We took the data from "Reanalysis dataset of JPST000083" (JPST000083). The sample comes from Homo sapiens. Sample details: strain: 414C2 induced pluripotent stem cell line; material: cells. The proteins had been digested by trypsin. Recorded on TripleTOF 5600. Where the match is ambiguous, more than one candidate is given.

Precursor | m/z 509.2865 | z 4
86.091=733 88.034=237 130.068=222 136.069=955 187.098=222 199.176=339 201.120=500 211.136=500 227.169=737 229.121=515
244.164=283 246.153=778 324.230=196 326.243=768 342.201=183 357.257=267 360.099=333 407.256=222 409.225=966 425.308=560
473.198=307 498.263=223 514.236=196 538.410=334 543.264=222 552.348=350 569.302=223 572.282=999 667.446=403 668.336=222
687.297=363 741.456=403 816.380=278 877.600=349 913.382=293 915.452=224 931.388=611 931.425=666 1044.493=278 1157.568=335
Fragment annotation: 246.15 (y2 +AR) | 409.23 (y3 +Y) | 572.28 (y4 +Y) | 687.30 (y5 +D) | 931.39 (y7 +DE) | 1157.57 (y9 +LI) | 326.24 (b3 +ILV) | 425.31 (b4 +V) | 667.45 (b6 +IE) | 913.38 (y7-H2O) | 324.23 (PLL internal) | 342.20 (VIE internal)
Putative peptide: ILVVIEPLLIDEDYYAR - 0.99
Modifications: none | Chemical formula: C96H152N20O28 | Calculated monoisotopic mass: 2033.1085 Da | Precursor error: +4.1 ppm | Organism: Homo sapiens | Observed mass: 2033.117 Da